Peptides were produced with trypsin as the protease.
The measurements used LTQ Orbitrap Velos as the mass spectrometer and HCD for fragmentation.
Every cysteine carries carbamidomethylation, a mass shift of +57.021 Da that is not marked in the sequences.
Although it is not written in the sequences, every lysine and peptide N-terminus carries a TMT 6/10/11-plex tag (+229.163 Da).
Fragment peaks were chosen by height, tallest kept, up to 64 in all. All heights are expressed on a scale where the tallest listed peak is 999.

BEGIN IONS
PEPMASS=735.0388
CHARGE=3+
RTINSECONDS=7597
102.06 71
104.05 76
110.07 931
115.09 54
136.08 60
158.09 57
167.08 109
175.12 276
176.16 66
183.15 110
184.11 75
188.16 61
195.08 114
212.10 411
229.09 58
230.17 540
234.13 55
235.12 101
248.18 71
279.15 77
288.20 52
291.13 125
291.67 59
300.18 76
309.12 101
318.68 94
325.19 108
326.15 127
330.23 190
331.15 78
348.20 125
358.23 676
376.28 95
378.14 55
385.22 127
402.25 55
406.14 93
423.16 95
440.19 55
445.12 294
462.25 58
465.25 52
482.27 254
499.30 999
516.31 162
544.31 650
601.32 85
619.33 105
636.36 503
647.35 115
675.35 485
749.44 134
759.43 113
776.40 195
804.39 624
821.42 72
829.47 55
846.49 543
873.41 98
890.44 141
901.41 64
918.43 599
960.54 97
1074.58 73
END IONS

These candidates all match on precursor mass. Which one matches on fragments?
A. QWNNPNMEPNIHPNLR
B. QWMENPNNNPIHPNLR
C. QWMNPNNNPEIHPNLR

Option B, QWMENPNNNPIHPNLR. The b and y ion matches total 10 for A, 15 for B and 10 for C.

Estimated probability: 99%
Annotated peaks: 499.30 (y4); 110.07 (immonium H); 358.23 (b1); 544.31 (b2); 804.39 (b4); 918.43 (b5); 846.49 (y7); 230.17 (tag ion); 636.36 (y5); 675.35 (b3); 212.10 (internal NP); 175.12 (y1); 482.27 (y4-NH3); 776.40 (a4); 330.23 (a1); 516.31 (a2); 890.44 (a5); 749.44 (y6); 326.15 (internal NPN); 385.22 (y3-NH3); 348.20 (internal PIH); 647.35 (a3); 325.19 (internal NPI); 619.33 (y5-NH3); 235.12 (internal HP); 960.54 (y8); 318.68 (y5++); 104.05 (immonium M); 184.11 (internal NP-CO); 1074.58 (y9); 102.06 (immonium E); 901.41 (b5-NH3); 229.09 (internal NN); 462.25 (internal NPIH); 158.09 (y1-NH3); 402.25 (y3); 440.19 (internal NPNN); 829.47 (y7-NH3); 288.20 (y2)